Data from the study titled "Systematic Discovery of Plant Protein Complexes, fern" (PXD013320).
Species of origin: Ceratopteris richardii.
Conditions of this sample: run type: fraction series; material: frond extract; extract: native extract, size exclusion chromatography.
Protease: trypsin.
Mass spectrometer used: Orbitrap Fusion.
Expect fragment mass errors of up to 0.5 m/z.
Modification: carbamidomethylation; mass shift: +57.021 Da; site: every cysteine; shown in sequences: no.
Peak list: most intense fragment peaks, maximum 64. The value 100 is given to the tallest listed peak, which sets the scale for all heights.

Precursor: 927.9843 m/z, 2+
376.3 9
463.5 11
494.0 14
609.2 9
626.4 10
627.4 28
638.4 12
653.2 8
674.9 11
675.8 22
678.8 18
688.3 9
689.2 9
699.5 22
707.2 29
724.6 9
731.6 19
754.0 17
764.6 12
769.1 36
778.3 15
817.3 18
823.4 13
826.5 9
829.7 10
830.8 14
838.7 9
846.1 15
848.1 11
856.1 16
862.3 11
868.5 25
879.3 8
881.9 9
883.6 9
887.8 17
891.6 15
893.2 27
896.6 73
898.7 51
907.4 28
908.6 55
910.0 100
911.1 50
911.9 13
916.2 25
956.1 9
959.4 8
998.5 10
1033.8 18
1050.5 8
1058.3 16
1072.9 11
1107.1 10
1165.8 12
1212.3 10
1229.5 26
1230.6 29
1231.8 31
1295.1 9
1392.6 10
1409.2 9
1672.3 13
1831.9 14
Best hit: FLVEHPGGDDVILSATGK (fairly high, 90%)
Modifications: none
Precursor error: +0.9 ppm
Share of listed intensity explained: 5%
Backbone bonds with an ion: 4 of 17
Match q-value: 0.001
Taxon: Ceratopteris richardii
Annotated peaks:
376.3 9 y4
463.5 11 ?
494.0 14 ?
609.2 9 ?
626.4 10 b5
627.4 28 ?
638.4 12 ?
653.2 8 ?
674.9 11 ?
675.8 22 ?
678.8 18 ?
688.3 9 ?
689.2 9 ?
699.5 22 ?
707.2 29 ?
724.6 9 ?
731.6 19 ?
754.0 17 ?
764.6 12 ?
769.1 36 ?
778.3 15 ?
817.3 18 ?
823.4 13 ?
826.5 9 b16²⁺
829.7 10 ?
830.8 14 ?
838.7 9 ?
846.1 15 ?
848.1 11 ?
856.1 16 ?
862.3 11 ?
868.5 25 ?
879.3 8 ?
881.9 9 ?
883.6 9 ?
887.8 17 ?
891.6 15 ?
893.2 27 ?
896.6 73 ?
898.7 51 ?
907.4 28 ?
908.6 55 ?
910.0 100 ?
911.1 50 ?
911.9 13 ?
916.2 25 ?
956.1 9 ?
959.4 8 ?
998.5 10 ?
1033.8 18 ?
1050.5 8 ?
1058.3 16 ?
1072.9 11 ?
1107.1 10 ?
1165.8 12 ?
1212.3 10 ?
1229.5 26 y13
1230.6 29 ?
1231.8 31 ?
1295.1 9 ?
1392.6 10 b13
1409.2 9 ?
1672.3 13 ?
1831.9 14 ?